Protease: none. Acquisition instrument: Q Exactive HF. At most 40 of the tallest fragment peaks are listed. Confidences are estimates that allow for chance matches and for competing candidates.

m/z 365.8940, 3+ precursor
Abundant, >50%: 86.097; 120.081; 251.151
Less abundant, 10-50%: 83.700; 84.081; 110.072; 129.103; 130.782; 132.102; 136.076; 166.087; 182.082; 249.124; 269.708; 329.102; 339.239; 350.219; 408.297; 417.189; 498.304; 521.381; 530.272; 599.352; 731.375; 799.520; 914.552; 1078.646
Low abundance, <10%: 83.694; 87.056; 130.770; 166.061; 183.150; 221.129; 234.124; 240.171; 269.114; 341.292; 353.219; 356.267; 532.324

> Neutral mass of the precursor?
With 1.00728 as the proton mass, (m/z − 1.00728) × 3 = 1094.660 Da.

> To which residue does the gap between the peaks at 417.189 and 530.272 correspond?
The spacing of 113.083 matches leucine or isoleucine (L/I), whose residue mass is 113.084.

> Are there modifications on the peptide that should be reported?
Negative.

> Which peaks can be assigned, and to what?
84.081 immonium K-NH3 | 86.097 immonium L/I | 87.056 immonium N | 110.072 immonium H | 120.081 immonium F | 129.103 b2^2+ | 166.087 y1 | 240.171 b2-NH3 | 339.239 b3-NH3 | 356.267 b3 | 417.189 y3 | 530.272 y4 | 799.520 b7-NH3

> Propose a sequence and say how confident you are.
KKVPLLHNF
Estimated probability: 99%
Alternative assignments: none close